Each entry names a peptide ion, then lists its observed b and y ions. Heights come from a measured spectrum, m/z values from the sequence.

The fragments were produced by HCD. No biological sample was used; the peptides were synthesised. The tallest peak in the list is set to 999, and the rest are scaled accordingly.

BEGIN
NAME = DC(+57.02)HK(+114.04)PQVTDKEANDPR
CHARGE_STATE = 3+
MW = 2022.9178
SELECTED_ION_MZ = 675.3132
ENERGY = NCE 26
|m/z|I|Annotation|
|-----|-----|-----|
|272.172|699|y_2|
|413.124|10|b_3|
|490.224|10|b_7(2+)|
|572.279|10|y_5|
|655.262|60|b_4|
|662.309|10|b_10(2+)|
|685.339|40|y_12(2+)|
|726.830|30|b_11(2+)|
|762.349|20|b_12(2+)|
|806.408|20|y_13(2+)|
|819.370|50|b_13(2+)|
|874.937|10|y_14(2+)|
|876.884|999|b_14(2+)|
|979.441|20|b_7|
|1045.491|10|y_9|
|1080.489|10|b_8|
|1195.516|10|b_9|
END

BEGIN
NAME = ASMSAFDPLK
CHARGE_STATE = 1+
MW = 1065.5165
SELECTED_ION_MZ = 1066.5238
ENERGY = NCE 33
|m/z|I|Annotation|
|-----|-----|-----|
|147.113|160|y_1|
|159.076|30|b_2|
|260.197|90|y_2|
|290.117|30|b_3|
|357.250|999|y_3|
|377.149|70|b_4|
|448.186|50|b_5|
|472.277|200|y_4|
|595.254|30|b_6|
|619.345|110|y_5|
|690.382|70|y_6|
|710.281|70|b_7|
|777.414|60|y_7|
|908.455|30|y_8|
|920.418|20|b_9|
|995.487|20|y_9|
END

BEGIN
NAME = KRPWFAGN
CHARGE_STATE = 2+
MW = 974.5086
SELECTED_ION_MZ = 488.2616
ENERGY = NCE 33
|m/z|I|Annotation|
|-----|-----|-----|
|133.061|999|y_1|
|190.082|329|y_2|
|261.119|250|y_3|
|284.671|68|b_4(2+)|
|285.203|590|b_2|
|358.206|341|b_5(2+)|
|382.256|23|b_3|
|393.724|488|b_6(2+)|
|408.188|79|y_4|
|422.235|261|b_7(2+)|
|568.335|363|b_4|
|691.320|136|y_6|
|715.404|624|b_5|
|786.441|545|b_6|
|843.462|363|b_7|
|847.421|79|y_7|
END

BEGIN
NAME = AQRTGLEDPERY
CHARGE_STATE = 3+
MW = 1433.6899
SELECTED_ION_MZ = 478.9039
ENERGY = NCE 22
|m/z|I|Annotation|
|-----|-----|-----|
|182.081|30|y_1|
|200.103|80|b_2|
|257.640|20|b_5(2+)|
|282.642|719|y_4(2+)|
|314.182|150|b_6(2+)|
|338.182|40|y_2|
|340.156|270|y_5(2+)|
|356.204|70|b_3|
|378.704|330|b_7(2+)|
|404.677|60|y_6(2+)|
|436.217|639|b_8(2+)|
|457.252|20|b_4|
|461.219|30|y_7(2+)|
|467.225|130|y_3|
|484.743|10|b_9(2+)|
|514.273|110|b_5|
|540.254|10|y_9(2+)|
|564.278|999|y_4|
|618.304|220|y_10(2+)|
|627.357|330|b_6|
|679.305|450|y_5|
|682.334|80|y_11(2+)|
|756.400|140|b_7|
|808.347|150|y_6|
|871.427|180|b_8|
END

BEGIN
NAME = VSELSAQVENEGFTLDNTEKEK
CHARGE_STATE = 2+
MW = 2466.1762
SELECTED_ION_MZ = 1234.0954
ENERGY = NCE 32
|m/z|I|Annotation|
|-----|-----|-----|
|187.108|130|b_2|
|276.155|210|y_2|
|316.150|569|b_3|
|404.250|300|y_3|
|429.234|260|b_4|
|516.266|150|b_5|
|533.293|220|y_4|
|587.304|270|b_6|
|634.341|160|y_5|
|715.362|599|b_7|
|748.384|999|y_6|
|814.430|300|b_8|
|863.411|569|y_7|
|976.495|509|y_8|
|1019.982|320|y_18(2+)|
|1076.524|150|y_19(2+)|
|1077.542|709|y_9|
|1186.559|250|b_11|
|1224.611|340|y_10|
|1281.632|819|y_11|
|1410.675|300|y_12|
|1524.718|569|y_13|
|1653.760|559|y_14|
|1752.829|490|y_15|
|1880.887|120|y_16|
END

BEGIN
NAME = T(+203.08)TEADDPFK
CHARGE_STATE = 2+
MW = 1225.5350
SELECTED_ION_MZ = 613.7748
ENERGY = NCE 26
|m/z|I|Annotation|
|-----|-----|-----|
|147.113|20|y_1|
|294.181|30|y_2|
|391.234|999|y_3|
|461.711|140|y_8(2+)|
|506.261|290|y_4|
|621.288|150|y_5|
|692.325|400|y_6|
|821.368|909|y_7|
|922.415|100|y_8|
END

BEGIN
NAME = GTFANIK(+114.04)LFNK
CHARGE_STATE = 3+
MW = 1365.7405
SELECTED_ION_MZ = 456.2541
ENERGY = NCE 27
|m/z|I|Annotation|
|-----|-----|-----|
|131.081|629|y_2(2+)|
|147.113|180|y_1|
|159.076|440|b_2|
|261.156|440|y_2|
|306.145|30|b_3|
|377.182|20|b_4|
|382.227|170|y_5(2+)|
|408.224|619|y_3|
|438.769|190|y_6(2+)|
|491.225|40|b_5|
|495.790|190|y_7(2+)|
|521.308|999|y_4|
|531.309|370|y_8(2+)|
|604.309|120|b_6|
|604.843|500|y_9(2+)|
|763.446|719|y_5|
|846.447|50|b_7|
|876.530|210|y_6|
|990.573|410|y_7|
|1061.610|110|y_8|
END

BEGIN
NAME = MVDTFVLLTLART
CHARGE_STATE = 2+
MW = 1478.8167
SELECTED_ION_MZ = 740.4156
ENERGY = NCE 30
|m/z|I|Annotation|
|-----|-----|-----|
|120.066|20|y_1|
|231.116|380|b_2|
|276.167|100|y_2|
|346.143|400|b_3|
|347.204|190|y_3|
|447.191|220|b_4|
|460.288|240|y_4|
|561.336|579|y_5|
|594.259|190|b_5|
|674.420|649|y_6|
|693.328|110|b_6|
|787.504|999|y_7|
|806.412|50|b_7|
|886.572|919|y_8|
|919.496|20|b_8|
|1033.641|420|y_9|
|1134.688|220|y_10|
|1249.715|679|y_11|
|1348.783|70|y_12|
END

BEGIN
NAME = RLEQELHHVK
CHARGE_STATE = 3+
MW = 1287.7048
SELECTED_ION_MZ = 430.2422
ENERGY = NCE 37
|m/z|I|Annotation|
|-----|-----|-----|
|147.113|500|y_1|
|246.181|180|y_2|
|260.653|170|y_4(2+)|
|270.192|450|b_2|
|317.195|40|y_5(2+)|
|383.240|490|y_3|
|399.235|999|b_3|
|453.743|70|b_7(2+)|
|510.267|150|y_8(2+)|
|520.299|330|y_4|
|522.273|70|b_8(2+)|
|527.294|739|b_4|
|633.383|80|y_5|
|656.336|989|b_5|
|762.426|40|y_6|
|769.420|430|b_6|
|906.479|789|b_7|
END

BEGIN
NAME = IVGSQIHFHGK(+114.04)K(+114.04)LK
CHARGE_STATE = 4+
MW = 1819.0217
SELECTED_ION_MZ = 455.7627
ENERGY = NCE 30
|m/z|I|Annotation|
|-----|-----|-----|
|147.113|130|y_1|
|213.160|170|b_2|
|401.251|40|y_5(2+)|
|408.232|40|y_8(3+)|
|469.780|140|y_6(2+)|
|485.272|50|b_5|
|502.335|100|y_3|
|517.623|400|y_11(3+)|
|536.630|769|y_12(3+)|
|543.314|270|y_7(2+)|
|569.653|230|y_13(3+)|
|611.844|819|y_8(2+)|
|668.386|579|y_9(2+)|
|732.415|240|y_10(2+)|
|775.931|380|y_11(2+)|
|801.494|280|y_5|
|804.442|999|y_12(2+)|
|938.553|220|y_6|
|1085.621|130|y_7|
END

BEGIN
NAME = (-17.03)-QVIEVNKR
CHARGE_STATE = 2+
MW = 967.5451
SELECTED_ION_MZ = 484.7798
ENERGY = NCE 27
|m/z|I|Annotation|
|-----|-----|-----|
|175.119|150|y_1|
|211.108|50|b_2|
|258.666|20|y_4(2+)|
|303.214|100|y_2|
|323.188|360|y_5(2+)|
|324.192|410|b_3|
|379.730|989|y_6(2+)|
|417.257|609|y_3|
|429.264|30|y_7(2+)|
|453.234|300|b_4|
|516.325|779|y_4|
|552.303|50|b_5|
|645.368|999|y_5|
|758.452|150|y_6|
END

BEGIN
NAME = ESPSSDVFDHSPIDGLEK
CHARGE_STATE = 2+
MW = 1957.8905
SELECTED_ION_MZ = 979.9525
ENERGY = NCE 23
|m/z|I|Annotation|
|-----|-----|-----|
|147.113|30|y_1|
|276.155|80|y_2|
|446.261|529|y_4|
|561.288|100|y_5|
|603.226|30|b_6|
|678.843|30|y_12(2+)|
|702.294|110|b_7|
|736.357|40|y_13(2+)|
|771.425|190|y_7|
|779.873|80|y_14(2+)|
|842.378|20|b_16(2+)|
|849.362|40|b_8|
|858.457|160|y_8|
|871.915|999|y_16(2+)|
|906.900|180|b_17(2+)|
|915.431|290|y_17(2+)|
|995.516|220|y_9|
|1101.448|90|b_10|
|1110.543|100|y_10|
|1188.480|50|b_11|
|1257.611|170|y_11|
|1356.679|110|y_12|
|1513.644|190|b_14|
END

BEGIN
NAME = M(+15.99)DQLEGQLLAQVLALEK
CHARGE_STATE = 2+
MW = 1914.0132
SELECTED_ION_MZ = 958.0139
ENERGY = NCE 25
|m/z|I|Annotation|
|-----|-----|-----|
|147.113|100|y_1|
|263.070|200|b_2|
|276.155|280|y_2|
|389.239|370|y_3|
|391.128|759|b_3|
|460.277|549|y_4|
|504.212|609|b_4|
|573.361|360|y_5|
|633.255|569|b_5|
|672.429|230|y_6|
|690.276|90|b_6|
|762.953|20|y_14(2+)|
|800.488|340|y_7|
|818.335|220|b_7|
|826.983|100|y_15(2+)|
|871.525|779|y_8|
|931.419|310|b_8|
|984.609|669|y_9|
|1044.503|230|b_9|
|1097.693|539|y_10|
|1115.540|120|b_10|
|1225.751|160|y_11|
|1243.599|80|b_11|
|1282.773|999|y_12|
|1342.667|140|b_12|
|1411.816|639|y_13|
|1455.751|130|b_13|
|1524.900|260|y_14|
|1526.788|50|b_14|
|1639.872|50|b_15|
|1652.958|10|y_15|
|1767.985|10|y_16|
|1768.915|30|b_16|
END